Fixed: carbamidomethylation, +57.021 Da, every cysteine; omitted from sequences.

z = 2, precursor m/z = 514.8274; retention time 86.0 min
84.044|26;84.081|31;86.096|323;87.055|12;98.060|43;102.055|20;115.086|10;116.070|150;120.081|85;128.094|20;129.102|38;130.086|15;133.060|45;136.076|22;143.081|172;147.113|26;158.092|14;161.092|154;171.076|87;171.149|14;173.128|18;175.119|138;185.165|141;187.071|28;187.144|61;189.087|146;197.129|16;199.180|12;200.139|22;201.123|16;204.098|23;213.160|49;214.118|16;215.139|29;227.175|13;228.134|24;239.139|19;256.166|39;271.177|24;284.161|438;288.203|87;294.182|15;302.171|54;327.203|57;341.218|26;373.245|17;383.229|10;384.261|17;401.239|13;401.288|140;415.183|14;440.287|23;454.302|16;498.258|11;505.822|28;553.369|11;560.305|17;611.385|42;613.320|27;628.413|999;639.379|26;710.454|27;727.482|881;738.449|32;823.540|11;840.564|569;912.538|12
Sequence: STLVNLLLR - very high
Modified residues: none | Molecular formula: C46H85N13O13 | Monoisotopic mass: 1027.6390 Da | Precursor error: +1.2 ppm | Matched intensity: 82% | From protein: ABC transporter B member 26 (KIW84_023056, A0A9D4YHW5) | Residues: 542-550
What each peak is: 86.096 -> Imm-L/I, 87.055 -> Imm-N, 158.092 -> y1-NH3+, 161.092 -> a2+, 171.076 -> b2-H2O+, 175.119 -> y1+, 185.165 -> internal LV-CO, 187.144 -> internal TL-CO, 189.087 -> b2+, 197.129 -> internal TL-H2O, 199.180 -> internal LL-CO, 200.139 -> internal NL-CO, 213.160 -> internal LV, 214.118 -> internal VN, 215.139 -> internal TL, 227.175 -> internal LL, 228.134 -> internal NL, 271.177 -> y2-NH3+, 284.161 -> b3-H2O+, 288.203 -> y2+, 302.171 -> b3+, 327.203 -> internal LVN, 341.218 -> internal NLL, 373.245 -> a4+, 383.229 -> b4-H2O+, 384.261 -> y3-NH3+, 401.239 -> b4+, 401.288 -> y3+, 440.287 -> internal LVNL, 454.302 -> internal NLLL, 498.258 -> b5-NH3+, 505.822 -> precursor-H2O++, 611.385 -> y5-NH3+, 628.413 -> y5+, 710.454 -> y6-NH3+, 727.482 -> y6+, 823.540 -> y7-NH3+, 840.564 -> y7+

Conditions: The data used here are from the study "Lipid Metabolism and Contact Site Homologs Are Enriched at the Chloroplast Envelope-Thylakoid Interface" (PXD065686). The origin of the sample is Lathyrus oleraceus. Sample details: material: chloroplast membrane fraction; extract: sucrose gradient membrane fraction, in-gel tryptic digest. Proteins were cut into peptides with trypsin. Acquisition was done on Orbitrap Eclipse.